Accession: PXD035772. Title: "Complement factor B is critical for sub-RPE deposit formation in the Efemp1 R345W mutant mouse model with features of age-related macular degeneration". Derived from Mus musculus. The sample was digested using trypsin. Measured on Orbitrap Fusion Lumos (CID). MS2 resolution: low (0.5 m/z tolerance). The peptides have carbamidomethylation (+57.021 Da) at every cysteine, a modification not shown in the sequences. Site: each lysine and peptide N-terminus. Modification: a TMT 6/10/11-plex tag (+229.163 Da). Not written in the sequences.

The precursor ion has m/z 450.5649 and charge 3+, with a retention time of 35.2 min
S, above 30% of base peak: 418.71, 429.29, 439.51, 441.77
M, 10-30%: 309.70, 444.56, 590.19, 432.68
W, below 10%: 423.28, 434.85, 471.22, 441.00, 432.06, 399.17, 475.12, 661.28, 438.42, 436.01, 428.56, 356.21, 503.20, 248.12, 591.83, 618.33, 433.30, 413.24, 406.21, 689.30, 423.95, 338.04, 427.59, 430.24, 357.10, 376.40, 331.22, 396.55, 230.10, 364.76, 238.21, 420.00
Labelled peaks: y2 +YR = 338.04; y3 +H = 475.12; y4 +D = 590.19; y5 +A = 661.28; y5²⁺ = 331.22; b2 +LQ = 471.22; b3 +M(ox) = 618.33; b3²⁺ = 309.70; b4 +A = 689.30; b6-H2O²⁺ = 429.29; p-H2O³⁺ = 444.56
Sequences that fit:
1) LQM(ox)AADHYR [0.90]
Modified residues: oxidation on M3
Elemental formula: C55[13C]4H93N16[15N]O17S
Calculated mass: 1348.6761 Da
Cleavages seen: 6 of 8
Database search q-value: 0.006
From protein: Tax1-binding protein 1 homolog (Tax1bp1, Q3UKC1)
Taxon: Mus musculus
Residues the ladder does not order: L1-Q2, Y8-R9